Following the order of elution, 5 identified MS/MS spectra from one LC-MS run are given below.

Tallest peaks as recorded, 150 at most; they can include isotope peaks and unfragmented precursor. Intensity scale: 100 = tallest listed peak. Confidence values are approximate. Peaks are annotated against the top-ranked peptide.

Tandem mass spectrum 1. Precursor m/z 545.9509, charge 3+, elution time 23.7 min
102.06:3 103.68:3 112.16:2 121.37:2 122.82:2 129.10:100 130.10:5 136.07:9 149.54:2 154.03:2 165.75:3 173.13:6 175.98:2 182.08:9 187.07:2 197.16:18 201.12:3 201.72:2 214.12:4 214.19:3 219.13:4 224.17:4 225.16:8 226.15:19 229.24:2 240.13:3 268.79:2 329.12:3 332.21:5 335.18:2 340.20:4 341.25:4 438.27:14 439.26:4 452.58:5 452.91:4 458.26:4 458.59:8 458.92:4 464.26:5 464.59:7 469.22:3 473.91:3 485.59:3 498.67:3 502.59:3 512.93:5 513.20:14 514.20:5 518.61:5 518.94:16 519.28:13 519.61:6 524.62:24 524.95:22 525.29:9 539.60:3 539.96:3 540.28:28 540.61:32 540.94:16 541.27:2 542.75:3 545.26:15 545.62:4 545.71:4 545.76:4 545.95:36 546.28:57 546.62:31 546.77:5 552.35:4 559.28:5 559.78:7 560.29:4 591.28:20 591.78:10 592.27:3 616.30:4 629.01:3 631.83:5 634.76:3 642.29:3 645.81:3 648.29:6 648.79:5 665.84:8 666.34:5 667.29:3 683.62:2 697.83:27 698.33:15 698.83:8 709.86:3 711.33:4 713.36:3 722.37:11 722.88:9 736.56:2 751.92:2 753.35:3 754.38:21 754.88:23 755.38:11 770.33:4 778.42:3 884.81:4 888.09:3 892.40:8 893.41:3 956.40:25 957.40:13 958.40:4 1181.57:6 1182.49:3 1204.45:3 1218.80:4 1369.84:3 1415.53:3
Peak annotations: 182.08 y1, 329.12 y2, 513.20 y4, 770.33 y6, 956.40 y8, 542.75 y9(2+), 591.28 y10(2+), 648.29 y11(2+), 697.83 y12(2+), 754.38 y13(2+), 341.25 b3, 552.35 b5, 892.40 y8-CH4SO, 559.28 y10-CH4SO(2+), 616.30 y11-CH4SO(2+), 665.84 y12-CH4SO(2+), 722.37 y13-CH4SO(2+), 224.17 b2-H2O, 225.16 b2-NH3, 438.27 b4-NH3, 332.21 b6-NH3(2+), 214.19 a2, 524.62 prec-CH4SO(3+), 540.28 prec-NH3(3+), 545.95 prec(3+), 439.26 int(VNPK), 102.06 E immonium, 136.07 Y immonium, 514.20 y4 isotope, 524.95 prec-CH4SO(3+) isotope, 525.29 prec-CH4SO(3+) 2nd isotope, 540.61 prec-NH3(3+) isotope, 540.94 prec-NH3(3+) 2nd isotope, 546.28 prec(3+) isotope, 546.62 prec(3+) 2nd isotope, 591.78 y10(2+) isotope, 648.79 y11(2+) isotope, 666.34 y12-CH4SO(2+) isotope, 698.33 y12(2+) isotope, 698.83 y12(2+) 2nd isotope, 722.88 y13-CH4SO(2+) isotope, 754.88 y13(2+) isotope, 755.38 y13(2+) 2nd isotope, 893.41 y8-CH4SO isotope, 957.40 y8 isotope
Leading candidate: KIVNPKGEEKPSM[+15.9949]Y
Probability: 0.99

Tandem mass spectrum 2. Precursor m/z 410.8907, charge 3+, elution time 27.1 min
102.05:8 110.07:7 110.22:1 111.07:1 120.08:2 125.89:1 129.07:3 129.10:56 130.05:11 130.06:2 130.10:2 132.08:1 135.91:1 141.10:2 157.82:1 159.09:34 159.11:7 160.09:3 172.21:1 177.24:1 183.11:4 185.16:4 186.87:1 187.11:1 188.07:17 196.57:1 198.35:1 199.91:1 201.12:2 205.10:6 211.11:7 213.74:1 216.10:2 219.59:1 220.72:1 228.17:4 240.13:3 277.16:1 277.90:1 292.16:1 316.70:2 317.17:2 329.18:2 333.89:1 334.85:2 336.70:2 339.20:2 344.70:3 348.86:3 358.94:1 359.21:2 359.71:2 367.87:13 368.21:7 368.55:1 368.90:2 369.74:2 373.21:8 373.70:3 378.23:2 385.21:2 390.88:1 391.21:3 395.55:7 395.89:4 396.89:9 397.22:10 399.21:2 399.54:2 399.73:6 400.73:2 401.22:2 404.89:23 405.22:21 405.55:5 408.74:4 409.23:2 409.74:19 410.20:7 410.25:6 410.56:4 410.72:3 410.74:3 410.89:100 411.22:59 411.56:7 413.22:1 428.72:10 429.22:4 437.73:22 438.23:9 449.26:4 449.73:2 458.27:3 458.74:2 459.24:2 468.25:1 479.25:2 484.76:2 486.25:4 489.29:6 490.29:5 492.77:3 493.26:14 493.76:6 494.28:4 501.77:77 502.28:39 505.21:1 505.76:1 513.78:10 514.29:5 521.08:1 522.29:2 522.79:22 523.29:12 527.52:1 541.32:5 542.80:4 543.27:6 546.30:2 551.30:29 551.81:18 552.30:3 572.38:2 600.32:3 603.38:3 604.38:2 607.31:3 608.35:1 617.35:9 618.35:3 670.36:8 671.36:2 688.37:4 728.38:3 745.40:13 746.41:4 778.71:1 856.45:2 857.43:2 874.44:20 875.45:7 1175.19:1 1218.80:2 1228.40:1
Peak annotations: 205.10 y1, 489.29 y3, 617.35 y4, 344.70 y5(2+), 745.40 y6, 373.21 y6(2+), 874.44 y7, 437.73 y7(2+), 501.77 y8(2+), 334.85 y8(3+), 551.30 y9(2+), 367.87 y9(3+), 130.05 b1, 486.25 b4, 543.27 b5, 449.73 b8(2+), 513.78 b9(2+), 600.32 y4-NH3, 728.38 y6-NH3, 857.43 y7-NH3, 428.72 y7-H2O(2+), 492.77 y8-H2O(2+), 493.26 y8-NH3(2+), 542.80 y9-NH3(2+), 211.11 b2-H2O, 339.20 b3-H2O, 102.05 a1, 201.12 a2, 404.89 prec-H2O(3+), 410.89 prec(3+), 129.07 int(GA), 228.17 int(VK), 413.22 int(GAQR), 159.09 W immonium, 160.09 W immonium isotope, 368.21 y9(3+) isotope, 368.55 y9(3+) 2nd isotope, 405.22 prec-H2O(3+) isotope, 411.22 prec(3+) isotope, 411.56 prec(3+) 2nd isotope, 429.22 y7-H2O(2+) isotope, 438.23 y7(2+) isotope, 493.76 y8-NH3(2+) isotope, 502.28 y8(2+) isotope, 514.29 b9(2+) isotope, 551.81 y9(2+) isotope, 552.30 y9(2+) 2nd isotope, 618.35 y4 isotope, 746.41 y6 isotope, 875.45 y7 isotope
Leading candidate: [+42.0106]-SVKEGAQRKW
Probability: 0.99

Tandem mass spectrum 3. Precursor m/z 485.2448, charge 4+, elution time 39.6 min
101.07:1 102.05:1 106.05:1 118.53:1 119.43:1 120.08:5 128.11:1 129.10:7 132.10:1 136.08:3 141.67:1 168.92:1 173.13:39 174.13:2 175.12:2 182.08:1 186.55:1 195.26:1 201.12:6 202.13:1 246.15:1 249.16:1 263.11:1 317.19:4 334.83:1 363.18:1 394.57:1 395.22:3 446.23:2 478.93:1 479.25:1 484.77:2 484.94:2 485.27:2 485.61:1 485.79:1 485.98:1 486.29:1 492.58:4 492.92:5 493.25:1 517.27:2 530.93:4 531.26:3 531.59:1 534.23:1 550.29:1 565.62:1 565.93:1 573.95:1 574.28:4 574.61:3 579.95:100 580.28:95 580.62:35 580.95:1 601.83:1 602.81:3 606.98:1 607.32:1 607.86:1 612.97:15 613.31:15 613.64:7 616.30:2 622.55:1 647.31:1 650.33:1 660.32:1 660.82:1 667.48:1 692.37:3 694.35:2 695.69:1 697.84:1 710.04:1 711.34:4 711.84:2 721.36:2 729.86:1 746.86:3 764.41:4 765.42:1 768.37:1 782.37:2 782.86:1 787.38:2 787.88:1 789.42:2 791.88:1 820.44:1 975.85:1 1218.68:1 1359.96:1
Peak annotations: 175.12 y1, 246.15 y2, 317.19 y3, 446.23 y4, 517.27 y5, 721.36 y7, 602.81 y11(2+), 660.32 y12(2+), 492.58 y13(3+), 530.93 y14(3+), 579.95 y15(3+), 612.97 y16(3+), 201.12 b2, 647.31 y6-NH3, 729.86 y13-NH3(2+), 787.38 y14-NH3(2+), 173.13 a2, 534.23 int(FDRD), 102.05 E immonium, 120.08 F immonium, 174.13 a2 isotope, 202.13 b2 isotope, 492.92 y13(3+) isotope, 531.26 y14(3+) isotope, 531.59 y14(3+) 2nd isotope, 580.28 y15(3+) isotope, 580.62 y15(3+) 2nd isotope, 580.95 y15(3+) 3rd isotope, 613.31 y16(3+) isotope, 613.64 y16(3+) 2nd isotope, 660.82 y12(2+) isotope, 787.88 y14-NH3(2+) isotope
Leading candidate: TVFDRDNNRVGFAEAAR
Probability: 0.99

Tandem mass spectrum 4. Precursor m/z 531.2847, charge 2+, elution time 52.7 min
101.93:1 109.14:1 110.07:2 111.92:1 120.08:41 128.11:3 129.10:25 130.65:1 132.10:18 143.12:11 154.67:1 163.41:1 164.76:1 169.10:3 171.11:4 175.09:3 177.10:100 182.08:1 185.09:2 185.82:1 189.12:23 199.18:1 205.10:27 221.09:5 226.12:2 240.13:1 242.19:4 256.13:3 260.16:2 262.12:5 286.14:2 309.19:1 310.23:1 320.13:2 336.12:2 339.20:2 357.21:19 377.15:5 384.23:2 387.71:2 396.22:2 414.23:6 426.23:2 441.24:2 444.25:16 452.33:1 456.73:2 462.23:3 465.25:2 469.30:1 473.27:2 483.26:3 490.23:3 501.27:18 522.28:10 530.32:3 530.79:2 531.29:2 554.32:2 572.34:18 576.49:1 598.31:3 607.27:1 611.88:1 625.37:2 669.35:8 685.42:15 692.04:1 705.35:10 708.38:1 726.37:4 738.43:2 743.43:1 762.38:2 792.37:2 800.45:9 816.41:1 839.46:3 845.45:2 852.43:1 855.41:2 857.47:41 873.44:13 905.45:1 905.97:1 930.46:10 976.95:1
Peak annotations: 132.10 y1, 189.12 y2, 260.16 y3, 357.21 y4, 444.25 y5, 572.34 y6, 685.42 y7, 800.45 y8, 857.47 y9, 205.10 b2, 262.12 b3, 377.15 b4, 490.23 b5, 705.35 b7, 873.44 b9, 930.46 b10, 171.11 y2-H2O, 339.20 y4-H2O, 426.23 y5-H2O, 839.46 y9-H2O, 456.73 b10-H2O(2+), 177.10 a2, 462.23 a5, 845.45 a9, 522.28 prec-H2O(2+), 531.29 prec(2+), 169.10 int(PA), 185.09 int(SP), 242.19 int(LK), 256.13 int(SPA), 286.14 int(GDL), 320.13 int(FGD), 414.23 int(GDLK), 120.08 F immonium
Leading candidate: GFGDLKSPAGL
Probability: 0.99

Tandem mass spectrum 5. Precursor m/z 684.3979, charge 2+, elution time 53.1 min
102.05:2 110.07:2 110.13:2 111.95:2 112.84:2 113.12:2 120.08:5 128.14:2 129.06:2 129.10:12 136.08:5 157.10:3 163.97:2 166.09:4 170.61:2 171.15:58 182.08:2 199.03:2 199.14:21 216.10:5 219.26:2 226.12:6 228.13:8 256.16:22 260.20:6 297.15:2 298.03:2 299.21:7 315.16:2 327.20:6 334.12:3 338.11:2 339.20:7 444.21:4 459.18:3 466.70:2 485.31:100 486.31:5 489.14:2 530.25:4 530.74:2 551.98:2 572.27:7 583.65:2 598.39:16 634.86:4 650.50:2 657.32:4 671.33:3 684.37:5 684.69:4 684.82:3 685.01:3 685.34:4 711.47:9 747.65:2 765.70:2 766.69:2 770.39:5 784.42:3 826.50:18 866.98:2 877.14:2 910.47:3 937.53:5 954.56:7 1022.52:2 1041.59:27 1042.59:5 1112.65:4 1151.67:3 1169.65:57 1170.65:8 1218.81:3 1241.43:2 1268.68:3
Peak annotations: 260.20 y2, 485.31 y4, 598.39 y5, 711.47 y6, 826.50 y7, 954.56 y8, 1041.59 y9, 1169.65 y11, 634.86 y12(2+), 199.14 b2, 256.16 b3, 327.20 b4, 657.32 b7, 770.39 b8, 129.10 y1-H2O, 937.53 y8-NH3, 171.15 a2, 299.21 a4, 129.06 int(GA), 157.10 int(VG), 216.10 int(SQ), 226.12 int(PQ), 228.13 int(VGA), 315.16 int(VGAS), 339.20 int(IPQ), 444.21 int(SQDI), 486.31 y4 isotope, 1042.59 y9 isotope, 1170.65 y11 isotope
Leading candidate: VVGASQDIIPQLK
Probability: 0.99

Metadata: Organism: Homo sapiens. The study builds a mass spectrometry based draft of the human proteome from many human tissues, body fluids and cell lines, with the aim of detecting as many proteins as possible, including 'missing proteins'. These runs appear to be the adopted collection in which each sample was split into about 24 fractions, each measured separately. The fragmentation method was HCD.